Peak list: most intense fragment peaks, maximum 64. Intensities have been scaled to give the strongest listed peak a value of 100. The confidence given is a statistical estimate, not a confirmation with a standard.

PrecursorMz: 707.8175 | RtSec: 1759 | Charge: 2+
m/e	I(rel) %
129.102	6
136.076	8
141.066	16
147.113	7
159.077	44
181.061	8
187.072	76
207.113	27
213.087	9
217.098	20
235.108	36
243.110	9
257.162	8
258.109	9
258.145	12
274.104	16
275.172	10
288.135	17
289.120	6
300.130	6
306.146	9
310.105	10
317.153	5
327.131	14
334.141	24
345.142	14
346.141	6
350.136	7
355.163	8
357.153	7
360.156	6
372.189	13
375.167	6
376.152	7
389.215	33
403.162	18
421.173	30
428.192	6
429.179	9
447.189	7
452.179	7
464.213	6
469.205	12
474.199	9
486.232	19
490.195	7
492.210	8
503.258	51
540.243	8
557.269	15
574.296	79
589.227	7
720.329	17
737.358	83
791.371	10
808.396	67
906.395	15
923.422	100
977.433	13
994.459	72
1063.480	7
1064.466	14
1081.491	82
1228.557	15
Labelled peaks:
147.113 y1 +K
275.172 y2 +Q
389.215 y3 +N
503.258 y4 +N
574.296 y5 +A
737.358 y6 +Y
808.396 y7 +A
923.422 y8 +D
994.459 y9 +A
1081.491 y10 +S
1228.557 y11 +F
187.072 b2 +GE
334.141 b3 +F
421.173 b4 +S
492.210 b5 +A
129.102 y1-18
257.162 y2-18
258.145 y2-17
372.189 y3-17
486.232 y4-17
557.269 y5-17
720.329 y6-17
791.371 y7-17
906.395 y8-17
977.433 y9-17
1063.480 y10-18
1064.466 y10-17
403.162 b4-18
474.199 b5-18
589.227 b6-18
159.077 a2
306.146 a3
464.213 a5
207.113 int(FS-28)
217.098 int(FS-18)
235.108 int(FS)
243.110 int(NQ)
258.109 int(ADA)
274.104 int(SAD)
300.130 int(ANN)
345.142 int(SADA)
350.136 int(DAY)
357.153 int(NNQ)
428.192 int(ANNQ)
136.076 imm. Y
Call: GEFSADAYANNQK, 99%
Elemental formula: C60H87N17O23 | Calculated monoisotopic mass: 1413.6161 Da | Precursor error: +3.1 ppm | Bond coverage: 11 of 12 | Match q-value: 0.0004 | Neutral mass: 1413.620 Da

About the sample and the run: Recorded for this sample: organism: Pseudodiploria strigosa; material: coral nubbin (tissue with skeleton). Peptides were generated by digestion with trypsin. These spectra were measured on Orbitrap Fusion Lumos.